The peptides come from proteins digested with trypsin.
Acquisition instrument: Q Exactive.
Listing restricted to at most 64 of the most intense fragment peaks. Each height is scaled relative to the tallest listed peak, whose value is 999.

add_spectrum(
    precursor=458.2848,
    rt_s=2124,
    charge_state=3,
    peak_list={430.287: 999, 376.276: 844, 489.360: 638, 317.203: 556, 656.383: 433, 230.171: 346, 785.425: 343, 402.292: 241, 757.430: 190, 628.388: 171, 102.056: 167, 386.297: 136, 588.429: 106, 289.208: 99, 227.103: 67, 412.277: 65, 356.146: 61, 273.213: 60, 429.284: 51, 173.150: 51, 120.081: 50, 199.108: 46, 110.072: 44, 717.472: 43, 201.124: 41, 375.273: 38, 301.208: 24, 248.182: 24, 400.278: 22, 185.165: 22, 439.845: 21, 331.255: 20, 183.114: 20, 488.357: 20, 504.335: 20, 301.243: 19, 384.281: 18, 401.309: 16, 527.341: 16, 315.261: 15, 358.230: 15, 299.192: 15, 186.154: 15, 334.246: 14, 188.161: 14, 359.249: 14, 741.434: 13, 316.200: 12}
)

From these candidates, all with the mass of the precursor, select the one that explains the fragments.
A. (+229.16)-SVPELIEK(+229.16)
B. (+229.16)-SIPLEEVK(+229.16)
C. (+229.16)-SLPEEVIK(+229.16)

C, which is (+229.16)-SLPEEVIK(+229.16). For the b and y ions, the match counts are 2 for A, 4 for B and 9 for C.

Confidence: 99%
Fragment annotation:
102.06	imm E
199.11	int PE-CO
227.10	int PE
230.17	cleaved tag
289.21	a1
317.20	b1
356.15	int PEE
359.25	y1-NH3
376.28	y1
402.29	a2
412.28	b2-H2O
430.29	b2
489.36	y2
527.34	b3
588.43	y3
628.39	a4
656.38	b4
717.47	y4
757.43	a5
785.43	b5